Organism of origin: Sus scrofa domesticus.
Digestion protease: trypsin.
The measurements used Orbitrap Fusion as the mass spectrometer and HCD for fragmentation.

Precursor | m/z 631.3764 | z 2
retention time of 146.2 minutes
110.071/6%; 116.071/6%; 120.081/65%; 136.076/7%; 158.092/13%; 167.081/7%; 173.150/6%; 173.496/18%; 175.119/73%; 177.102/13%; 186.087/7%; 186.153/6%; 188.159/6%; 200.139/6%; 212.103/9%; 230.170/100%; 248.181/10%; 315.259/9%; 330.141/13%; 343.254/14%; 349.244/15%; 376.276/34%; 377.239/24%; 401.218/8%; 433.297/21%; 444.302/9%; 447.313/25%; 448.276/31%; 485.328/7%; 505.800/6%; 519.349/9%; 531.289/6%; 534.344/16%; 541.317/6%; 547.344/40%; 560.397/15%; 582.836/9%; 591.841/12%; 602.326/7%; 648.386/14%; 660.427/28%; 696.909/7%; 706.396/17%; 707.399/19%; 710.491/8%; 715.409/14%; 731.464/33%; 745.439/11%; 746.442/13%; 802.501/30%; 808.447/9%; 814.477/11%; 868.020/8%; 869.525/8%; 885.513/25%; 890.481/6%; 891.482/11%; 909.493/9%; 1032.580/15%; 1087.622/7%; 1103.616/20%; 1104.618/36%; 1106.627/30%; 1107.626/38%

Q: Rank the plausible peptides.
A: (tmt)-FAVIAAIGDR, probability 99%

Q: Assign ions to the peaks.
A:
m/z 175.12: y1
m/z 531.29: y5
m/z 602.33: y6
m/z 715.41: y7
m/z 814.48: y8
m/z 885.51: y9
m/z 377.24: b1
m/z 448.28: b2
m/z 547.34: b3
m/z 660.43: b4
m/z 731.46: b5
m/z 802.50: b6
m/z 158.09: y1-17
m/z 330.14: y3-17
m/z 349.24: a1
m/z 519.35: a3
m/z 120.08: immonium F
m/z 230.17: tag ion

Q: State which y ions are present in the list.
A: y1, y5, y6, y7, y8 and y9.

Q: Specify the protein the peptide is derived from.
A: Myosin-7 (MYH7, P79293), residues 195 to 204; it is shared, with other genes numbering 15.

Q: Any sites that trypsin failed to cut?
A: None.